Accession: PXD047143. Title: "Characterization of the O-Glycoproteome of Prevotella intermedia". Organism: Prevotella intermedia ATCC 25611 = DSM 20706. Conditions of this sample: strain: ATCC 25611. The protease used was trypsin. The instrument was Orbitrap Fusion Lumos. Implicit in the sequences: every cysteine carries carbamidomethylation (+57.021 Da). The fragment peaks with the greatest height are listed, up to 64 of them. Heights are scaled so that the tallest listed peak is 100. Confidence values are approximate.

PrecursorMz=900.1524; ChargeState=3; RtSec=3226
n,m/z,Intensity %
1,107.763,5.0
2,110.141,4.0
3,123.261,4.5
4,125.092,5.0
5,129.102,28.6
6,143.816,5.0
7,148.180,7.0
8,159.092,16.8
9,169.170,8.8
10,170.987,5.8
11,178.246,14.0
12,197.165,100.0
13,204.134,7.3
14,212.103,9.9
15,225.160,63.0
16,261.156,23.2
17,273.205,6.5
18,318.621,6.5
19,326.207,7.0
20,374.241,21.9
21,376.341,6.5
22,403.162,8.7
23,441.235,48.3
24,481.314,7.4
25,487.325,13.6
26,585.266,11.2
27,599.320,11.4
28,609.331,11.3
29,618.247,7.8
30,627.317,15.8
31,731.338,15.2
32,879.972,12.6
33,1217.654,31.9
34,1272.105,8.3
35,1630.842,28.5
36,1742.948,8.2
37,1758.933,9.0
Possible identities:
* [Delta:H(2)C(2)]-VVTDWVTIKPNTTPENYNILIGGK	weak, 40%
* another sequence or form	weak, 60%
Precursor neutral mass: 2697.435 Da
Peaks accounted for:
204.134  y2+ +GK
261.156  y3+ +G
374.241  y4+ +I
487.325  y5+ +L
1217.654  y11+
609.331  y11++
1630.842  y15+
1758.933  y16+ +K
879.972  y16++
225.160  b2+ +[Delta:H(2)C(2)]-VV
326.207  b3+ +T
441.235  b4+ +D
627.317  b5+ +W
129.102  y1-H2O+
197.165  a2+
599.320  a5+
212.103  int. PN
403.162  int. TDW
731.338  int. PENYNI
159.092  Imm-W